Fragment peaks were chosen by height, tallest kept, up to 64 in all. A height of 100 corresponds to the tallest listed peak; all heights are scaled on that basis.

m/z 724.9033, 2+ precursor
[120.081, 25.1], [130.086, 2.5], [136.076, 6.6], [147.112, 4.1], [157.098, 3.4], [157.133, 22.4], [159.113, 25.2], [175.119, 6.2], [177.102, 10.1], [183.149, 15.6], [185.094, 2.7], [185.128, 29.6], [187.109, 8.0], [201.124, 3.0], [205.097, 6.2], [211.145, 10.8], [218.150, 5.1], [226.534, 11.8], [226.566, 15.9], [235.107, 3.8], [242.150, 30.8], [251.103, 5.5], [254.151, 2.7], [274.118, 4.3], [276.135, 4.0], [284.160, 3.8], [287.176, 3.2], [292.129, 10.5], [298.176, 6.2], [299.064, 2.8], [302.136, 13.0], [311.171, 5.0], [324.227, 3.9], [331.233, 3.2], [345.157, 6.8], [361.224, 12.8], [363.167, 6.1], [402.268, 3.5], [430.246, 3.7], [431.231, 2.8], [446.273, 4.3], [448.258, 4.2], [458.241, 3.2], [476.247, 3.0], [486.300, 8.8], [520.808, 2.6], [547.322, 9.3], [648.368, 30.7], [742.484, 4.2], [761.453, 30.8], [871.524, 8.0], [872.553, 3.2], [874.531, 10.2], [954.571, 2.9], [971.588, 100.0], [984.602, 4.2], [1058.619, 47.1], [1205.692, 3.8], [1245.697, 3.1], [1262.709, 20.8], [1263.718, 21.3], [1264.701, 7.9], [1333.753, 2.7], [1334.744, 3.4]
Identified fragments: 147.112 is y1 +K, 218.150 is y2 +A, 331.233 is y3 +I, 402.268 is y4 +A, 742.484 is y7 +LQV, 871.524 is y8 +E, 984.602 is y9 +L, 1262.709 is y11 +DY, 187.109 is b2 +SV, 302.136 is b3 +D, 130.086 is y1-NH3, 201.124 is y2-NH3, 1245.697 is y11-NH3, 159.113 is a2, 136.076 is immonium Y, 1263.718 is y11 isotope
Assignment: SVDYLELQVAIAK
Confidence: confident, 99%
Modifications: none
Molecular formula: C66H109N15O21
Theoretical neutral mass: 1447.7922 Da
Precursor mass error: -0.1 ppm
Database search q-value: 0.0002
Neutral mass: 1447.792 Da
Residues whose order the peaks leave open: S1-V2, L7-V9

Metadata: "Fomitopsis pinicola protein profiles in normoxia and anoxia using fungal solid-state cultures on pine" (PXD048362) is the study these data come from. This sample is of Fomitopsis pinicola origin. The digestion used trypsin. Acquisition instrument: Orbitrap Exploris 480.